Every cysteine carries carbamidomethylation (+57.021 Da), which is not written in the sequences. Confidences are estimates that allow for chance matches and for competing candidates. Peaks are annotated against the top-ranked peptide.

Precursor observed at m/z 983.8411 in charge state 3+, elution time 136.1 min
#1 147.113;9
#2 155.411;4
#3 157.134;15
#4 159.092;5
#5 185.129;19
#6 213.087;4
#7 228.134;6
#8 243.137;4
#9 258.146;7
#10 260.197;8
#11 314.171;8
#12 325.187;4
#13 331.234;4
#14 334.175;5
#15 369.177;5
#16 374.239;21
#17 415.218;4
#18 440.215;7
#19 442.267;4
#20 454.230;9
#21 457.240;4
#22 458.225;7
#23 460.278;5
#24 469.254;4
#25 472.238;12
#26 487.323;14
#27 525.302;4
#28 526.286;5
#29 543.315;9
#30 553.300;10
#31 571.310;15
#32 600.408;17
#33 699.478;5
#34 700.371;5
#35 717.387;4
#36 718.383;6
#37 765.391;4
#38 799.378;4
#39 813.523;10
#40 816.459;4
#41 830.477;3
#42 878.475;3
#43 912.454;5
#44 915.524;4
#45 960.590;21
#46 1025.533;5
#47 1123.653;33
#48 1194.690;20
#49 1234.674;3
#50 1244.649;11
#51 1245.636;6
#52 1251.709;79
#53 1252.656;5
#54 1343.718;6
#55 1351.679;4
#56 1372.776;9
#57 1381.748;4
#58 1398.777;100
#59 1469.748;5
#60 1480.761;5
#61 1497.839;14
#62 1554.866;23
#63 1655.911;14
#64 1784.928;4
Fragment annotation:
147.113  y1 +K
260.197  y2 +L
331.234  y3 +A
460.278  y4 +E
816.459  y7 +WAV
915.524  y8 +V
1244.649  y11 +EEA
1343.718  y12 +V
1480.761  y13 +H
457.240  b4
717.387  b6 +FL
830.477  b7 +I
1469.748  b12
1245.636  b21++
442.267  y4-H2O
325.187  b3-NH3
440.215  b4-NH3
700.371  b6-NH3
159.092  imm W
Call: KNVDFLIAEYFEHVEEAVWAVEALK, probability 99%
Elemental formula: C139H205N31O40
Precursor mass error: +1.8 ppm
Measured neutral mass: 2948.501 Da
Stretches of unproven order: K1-D4, F5-L6, A8-E12, E15-A17, W19-V21

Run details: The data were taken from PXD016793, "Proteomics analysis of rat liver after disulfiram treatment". The sample material stems from Rattus norvegicus. The sample: strain: Sprague-Dawley; material: liver; treatment: none (standard diet alone); dose: 0 mg/kg body weight; medium: standard diet; time: 12 weeks. Proteins were subjected to digestion with trypsin. Instrument: Q Exactive (fragmentation by HCD).